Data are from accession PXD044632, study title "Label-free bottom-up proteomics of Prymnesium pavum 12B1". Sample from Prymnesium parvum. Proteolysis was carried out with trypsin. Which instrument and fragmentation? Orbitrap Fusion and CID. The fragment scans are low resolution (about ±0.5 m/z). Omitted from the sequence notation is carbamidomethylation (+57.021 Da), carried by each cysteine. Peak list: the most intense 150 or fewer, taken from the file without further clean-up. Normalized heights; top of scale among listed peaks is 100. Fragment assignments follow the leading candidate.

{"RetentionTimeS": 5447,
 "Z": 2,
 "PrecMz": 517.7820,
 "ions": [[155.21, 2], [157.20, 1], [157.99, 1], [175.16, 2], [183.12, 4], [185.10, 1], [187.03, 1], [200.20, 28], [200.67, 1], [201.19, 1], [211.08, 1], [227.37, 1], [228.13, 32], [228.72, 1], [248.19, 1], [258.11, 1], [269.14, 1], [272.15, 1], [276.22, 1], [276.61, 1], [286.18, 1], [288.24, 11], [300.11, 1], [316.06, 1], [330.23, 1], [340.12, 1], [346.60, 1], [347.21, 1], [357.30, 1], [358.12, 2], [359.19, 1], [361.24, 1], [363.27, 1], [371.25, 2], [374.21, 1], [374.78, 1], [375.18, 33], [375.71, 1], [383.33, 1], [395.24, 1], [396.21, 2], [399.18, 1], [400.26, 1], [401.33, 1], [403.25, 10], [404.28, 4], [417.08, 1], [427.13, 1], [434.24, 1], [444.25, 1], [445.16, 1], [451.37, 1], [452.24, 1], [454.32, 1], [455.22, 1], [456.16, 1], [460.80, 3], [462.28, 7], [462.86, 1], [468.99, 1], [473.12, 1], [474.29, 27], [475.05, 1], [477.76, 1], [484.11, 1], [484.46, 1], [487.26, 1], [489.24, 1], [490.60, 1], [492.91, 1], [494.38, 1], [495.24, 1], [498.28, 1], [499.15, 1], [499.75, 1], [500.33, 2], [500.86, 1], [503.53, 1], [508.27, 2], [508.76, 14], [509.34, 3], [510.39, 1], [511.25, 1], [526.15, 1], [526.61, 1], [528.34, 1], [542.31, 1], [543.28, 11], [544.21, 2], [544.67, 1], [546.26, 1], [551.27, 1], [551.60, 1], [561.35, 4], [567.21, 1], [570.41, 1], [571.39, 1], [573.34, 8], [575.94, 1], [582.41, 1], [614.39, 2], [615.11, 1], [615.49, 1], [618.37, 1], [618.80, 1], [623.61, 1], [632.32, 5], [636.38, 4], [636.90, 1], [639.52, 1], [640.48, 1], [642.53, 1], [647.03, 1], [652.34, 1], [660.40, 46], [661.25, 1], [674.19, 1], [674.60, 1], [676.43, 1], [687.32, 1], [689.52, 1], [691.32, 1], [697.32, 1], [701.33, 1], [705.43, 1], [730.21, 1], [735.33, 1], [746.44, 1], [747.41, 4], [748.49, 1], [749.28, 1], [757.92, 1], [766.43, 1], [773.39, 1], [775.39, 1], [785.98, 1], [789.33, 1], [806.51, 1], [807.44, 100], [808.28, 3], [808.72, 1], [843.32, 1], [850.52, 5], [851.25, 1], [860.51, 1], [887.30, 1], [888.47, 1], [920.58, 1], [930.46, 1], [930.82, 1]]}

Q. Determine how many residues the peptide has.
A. It contains 9 residues.

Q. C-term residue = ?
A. Arginine, symbol R.

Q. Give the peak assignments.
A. 200.20 -> a2 | 228.13 -> b2 | 288.24 -> y2 | 375.18 -> b3 | 403.25 -> y3 | 460.80 -> y8²⁺ | 462.28 -> b4 | 474.29 -> y4 | 508.76 -> precursor-H2O²⁺ | 543.28 -> b5-H2O | 561.35 -> b5 | 573.34 -> y5 | 632.32 -> b6 | 660.40 -> y6 | 661.25 -> y6+i | 747.41 -> b7 | 748.49 -> b7+i | 807.44 -> y7 | 808.28 -> y7+i

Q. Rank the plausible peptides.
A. NLFSVADLR 99%

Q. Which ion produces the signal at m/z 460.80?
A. It is y8²⁺ at m/z 460.80: the last 8 residues (LFSVADLR), charge 2+.